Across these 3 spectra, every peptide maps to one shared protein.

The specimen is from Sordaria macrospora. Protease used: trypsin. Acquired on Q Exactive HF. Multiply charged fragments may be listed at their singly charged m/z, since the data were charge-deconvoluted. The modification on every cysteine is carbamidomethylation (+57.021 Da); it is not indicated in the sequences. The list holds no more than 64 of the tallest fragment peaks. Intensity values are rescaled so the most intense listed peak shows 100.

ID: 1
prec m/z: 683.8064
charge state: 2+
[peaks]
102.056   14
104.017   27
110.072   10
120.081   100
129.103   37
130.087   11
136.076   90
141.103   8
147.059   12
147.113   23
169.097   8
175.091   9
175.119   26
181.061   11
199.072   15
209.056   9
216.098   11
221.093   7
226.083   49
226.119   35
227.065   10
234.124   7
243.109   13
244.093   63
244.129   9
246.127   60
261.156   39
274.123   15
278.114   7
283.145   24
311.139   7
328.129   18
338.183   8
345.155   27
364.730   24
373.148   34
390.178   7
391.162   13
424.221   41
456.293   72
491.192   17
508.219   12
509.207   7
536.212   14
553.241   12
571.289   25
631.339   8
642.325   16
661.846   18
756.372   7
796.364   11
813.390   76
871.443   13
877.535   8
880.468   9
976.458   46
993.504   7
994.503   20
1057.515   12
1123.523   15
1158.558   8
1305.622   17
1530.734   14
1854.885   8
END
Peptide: ENFYGNAFYNK
Reliability: 99%
Explained peaks:
m/z 102.056: a1+
m/z 120.081: imm. F
m/z 129.103: y1-H2O+
m/z 130.087: y1-NH3+
m/z 136.076: imm. Y
m/z 147.113: y1+
m/z 216.098: a2+
m/z 221.093: internal-YG
m/z 226.083: b2-H2O+
m/z 227.065: b2-NH3+
m/z 243.109: internal-GNA
m/z 244.093: b2+
m/z 244.129: y2-NH3+
m/z 261.156: y2+
m/z 278.114: internal-YN
m/z 283.145: internal-FY-CO
m/z 311.139: internal-FY
m/z 373.148: b3-H2O+
m/z 390.178: internal-GNAF
m/z 391.162: b3+
m/z 424.221: y3+
m/z 536.212: b4-H2O+
m/z 571.289: y4+
m/z 642.325: y5+
m/z 756.372: y6+
m/z 796.364: y7-NH3+
m/z 813.390: y7+
m/z 976.458: y8+
m/z 1123.523: y9+

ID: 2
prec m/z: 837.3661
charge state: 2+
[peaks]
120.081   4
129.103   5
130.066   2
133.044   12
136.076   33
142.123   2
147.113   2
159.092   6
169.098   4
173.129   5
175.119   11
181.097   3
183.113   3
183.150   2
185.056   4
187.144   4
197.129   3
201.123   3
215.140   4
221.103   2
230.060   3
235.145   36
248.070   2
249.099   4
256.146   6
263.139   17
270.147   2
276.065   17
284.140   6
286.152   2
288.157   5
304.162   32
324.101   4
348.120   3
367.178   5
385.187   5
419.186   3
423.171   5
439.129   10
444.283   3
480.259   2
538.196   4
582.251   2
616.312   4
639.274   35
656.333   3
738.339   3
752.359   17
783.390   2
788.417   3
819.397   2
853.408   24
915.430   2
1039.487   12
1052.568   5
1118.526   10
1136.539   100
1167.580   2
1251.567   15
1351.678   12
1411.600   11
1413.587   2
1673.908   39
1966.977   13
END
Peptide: VYCDPWTIGYDER
Reliability: 99%
Explained peaks:
m/z 133.044: imm. C(cam)
m/z 136.076: imm. Y
m/z 159.092: imm. W
m/z 175.119: y1+
m/z 187.144: internal-TI-CO
m/z 197.129: internal-TI-H2O
m/z 215.140: internal-TI
m/z 235.145: a2+
m/z 248.070: internal-CD-CO
m/z 256.146: internal-PW-CO
m/z 263.139: b2+
m/z 276.065: internal-CD
m/z 284.140: internal-PW
m/z 286.152: y2-H2O+
m/z 304.162: y2+
m/z 324.101: internal-YC
m/z 367.178: internal-PWT-H2O
m/z 385.187: internal-PWT
m/z 419.186: y3+
m/z 423.171: b3+
m/z 439.129: internal-YCD
m/z 538.196: b4+
m/z 582.251: y4+
m/z 639.274: y5+
m/z 752.359: y6+
m/z 853.408: y7+
m/z 1039.487: y8+
m/z 1118.526: y9-H2O+
m/z 1136.539: y9+
m/z 1251.567: y10+
m/z 1411.600: y11+

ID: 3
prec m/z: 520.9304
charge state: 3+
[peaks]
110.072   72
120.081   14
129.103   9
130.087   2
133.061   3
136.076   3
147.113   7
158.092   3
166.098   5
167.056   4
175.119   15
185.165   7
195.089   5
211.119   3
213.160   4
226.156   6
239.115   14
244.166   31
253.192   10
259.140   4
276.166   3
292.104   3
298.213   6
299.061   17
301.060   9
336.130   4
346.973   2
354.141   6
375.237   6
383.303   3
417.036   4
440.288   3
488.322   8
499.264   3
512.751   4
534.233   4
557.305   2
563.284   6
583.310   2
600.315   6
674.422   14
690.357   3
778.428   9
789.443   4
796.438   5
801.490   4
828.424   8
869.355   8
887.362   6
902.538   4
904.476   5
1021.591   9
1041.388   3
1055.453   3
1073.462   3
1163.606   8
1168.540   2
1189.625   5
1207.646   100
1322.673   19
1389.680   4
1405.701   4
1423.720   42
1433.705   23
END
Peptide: HTDFRDDSVIVTR
Reliability: 99%
Explained peaks:
m/z 110.072: imm. H
m/z 120.081: imm. F
m/z 158.092: y1-NH3+
m/z 175.119: y1+
m/z 185.165: internal-VI-CO
m/z 211.119: a2+
m/z 213.160: internal-VI
m/z 239.115: b2+
m/z 259.140: y2-NH3+
m/z 276.166: y2+
m/z 336.130: b3-H2O+
m/z 354.141: b3+
m/z 375.237: y3+
m/z 488.322: y4+
m/z 534.233: internal-DFRD
m/z 674.422: y6+
m/z 789.443: y7+
m/z 869.355: b7-H2O+
m/z 887.362: b7+
m/z 904.476: y8+
m/z 1055.453: b9-H2O+
m/z 1073.462: b9+
m/z 1168.540: b10-H2O+
m/z 1189.625: y10-H2O+
m/z 1207.646: y10+
m/z 1322.673: y11+
m/z 1405.701: y12-H2O+
m/z 1423.720: y12+

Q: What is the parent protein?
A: Amine oxidase (SMACR_00731, A0A8S9A3S4).

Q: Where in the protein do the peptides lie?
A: VYCDPWTIGYDER (137-149), HTDFRDDSVIVTR (361-373), ENFYGNAFYNK (474-484).

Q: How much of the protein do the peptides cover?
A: Covered: 37 of 702 residues = 5%.